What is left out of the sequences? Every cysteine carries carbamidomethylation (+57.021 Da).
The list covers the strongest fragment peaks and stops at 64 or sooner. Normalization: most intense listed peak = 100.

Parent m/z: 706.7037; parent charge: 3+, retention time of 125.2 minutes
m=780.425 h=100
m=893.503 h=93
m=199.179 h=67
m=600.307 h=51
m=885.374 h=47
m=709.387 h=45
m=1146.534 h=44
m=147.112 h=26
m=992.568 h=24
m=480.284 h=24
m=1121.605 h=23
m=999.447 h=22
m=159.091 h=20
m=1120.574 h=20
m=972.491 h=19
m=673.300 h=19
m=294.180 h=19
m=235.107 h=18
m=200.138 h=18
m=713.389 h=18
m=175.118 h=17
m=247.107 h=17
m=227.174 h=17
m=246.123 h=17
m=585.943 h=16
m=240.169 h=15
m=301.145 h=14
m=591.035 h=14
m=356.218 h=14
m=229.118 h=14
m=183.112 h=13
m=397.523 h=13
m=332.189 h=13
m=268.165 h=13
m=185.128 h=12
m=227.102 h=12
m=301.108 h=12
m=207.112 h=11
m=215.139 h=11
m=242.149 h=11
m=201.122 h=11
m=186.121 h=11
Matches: {"LLESDDPDLQVLATQSFVK": 0.99}
Mods: none; Chemical formula: C94H152N22O33; Calculated monoisotopic mass: 2117.0892 Da; Precursor error: +0.0 ppm; Matched intensity: 54%; Cleavages seen: 10 of 18; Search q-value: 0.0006; Protein: EFR3 (MEDL_44785, A0A8S3TLF2); Position in protein: 105-123; Species: Mytilus edulis; Observed mass: 2117.089 Da
Marked peaks: y1 147.112, y4 480.284, y6 709.387, y7 780.425, y8 893.503, y9 992.568, b2 227.174, b3 356.218, b6 673.300, b8 885.374, a2 199.179, internal-LA 185.128, internal-DL-CO 201.122, internal-SF-CO 207.112, internal-DL 229.118, internal-SF 235.107, internal-LQ 242.149

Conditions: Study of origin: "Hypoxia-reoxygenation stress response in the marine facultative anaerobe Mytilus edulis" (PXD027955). Species: Mytilus edulis. Digestive gland mitochondria; Pro-Q Diamond phosphoprotein enrichment; short SDS-PAGE, in-gel reduction, alkylation, trypsin digestion, StageTip cleanup; nano-LC reversed phase ESI-MS/MS on Q Exactive Plus, label-free. Experimental condition: material: digestive gland mitochondria; extract: phosphoprotein enrichment; treatment: hypoxia-reoxygenation (10 min anoxia, 15 min reoxygenation). enzyme=trypsin.